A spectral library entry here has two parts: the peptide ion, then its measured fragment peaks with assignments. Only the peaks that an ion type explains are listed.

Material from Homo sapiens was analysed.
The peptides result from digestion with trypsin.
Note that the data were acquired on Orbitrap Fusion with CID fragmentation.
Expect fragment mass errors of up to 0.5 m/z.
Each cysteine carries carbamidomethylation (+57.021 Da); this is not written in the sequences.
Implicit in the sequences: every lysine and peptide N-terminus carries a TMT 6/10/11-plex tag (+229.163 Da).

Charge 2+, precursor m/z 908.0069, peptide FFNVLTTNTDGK
349.43: 70 (a1)
376.41: 61 (y1)
377.39: 185 (b1)
378.35: 61 (b1 M+1)
433.48: 1000 (y2)
434.46: 269 (y2 M+1)
496.41: 53 (a2)
524.44: 154 (b2)
548.50: 84 (y3)
610.41: 55 (a3)
638.42: 412 (b3)
649.42: 108 (y4)
709.50: 189 (a4)
737.43: 443 (b4)
763.39: 180 (y5)
764.54: 105 (y5 M+1)
850.46: 341 (b5)
864.36: 212 (y6)
934.63: 58 (b6-17)
951.34: 137 (b6)
965.31: 361 (y7)
1035.45: 92 (b7-17)
1078.28: 336 (y8)
1177.41: 85 (y9)
1291.50: 89 (y10)
1365.56: 98 (b10-17)
1382.65: 337 (b10)
1438.75: 83 (y11)
1439.72: 266 (b11)
1440.68: 80 (b11 M+1)
Confidence: near certain, 99%

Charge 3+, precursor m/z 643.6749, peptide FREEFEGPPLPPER
498.37: 282 (y4)
499.33: 85 (y4 M+1)
534.54: 483 (b6^2)
562.96: 366 (b7^2)
611.79: 1000 (b8^2)
660.23: 322 (b9^2)
708.30: 327 (y6)
709.36: 125 (y6 M+1)
716.16: 232 (b10^2)
862.34: 197 (y8)
863.40: 132 (y8 M+1)
Confidence: near certain, 99%

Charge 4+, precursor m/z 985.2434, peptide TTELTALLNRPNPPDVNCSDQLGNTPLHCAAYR
640.21: 182 (y5)
672.15: 309 (b10^2)
777.59: 1000 (b12^2)
825.94: 57 (b13^2)
846.29: 87 (b6)
890.32: 86 (y7)
932.10: 831 (y16^2 or b15^2)
959.25: 108 (b7)
1038.21: 164 (y18^2 or b17^2)
1088.11: 147 (y9)
1089.12: 92 (y9 M+1)
1100.27: 158 (b28^3)
1118.90: 84 (b18^2)
1193.08: 79 (y21^2)
1200.85: 135 (b31^3)
1202.18: 103 (y10)
1203.28: 98 (y10 M+1)
1220.06: 480 (b20^2)
1259.33: 240 (y11)
1260.35: 157 (y11 M+1)
1283.62: 311 (b21^2)
1298.62: 81 (y23^2)
1339.88: 87 (b22^2)
1368.55: 77 (b23^2)
1426.11: 164 (b24^2)
1476.22: 70 (b25^2)
Confidence: near certain, 99%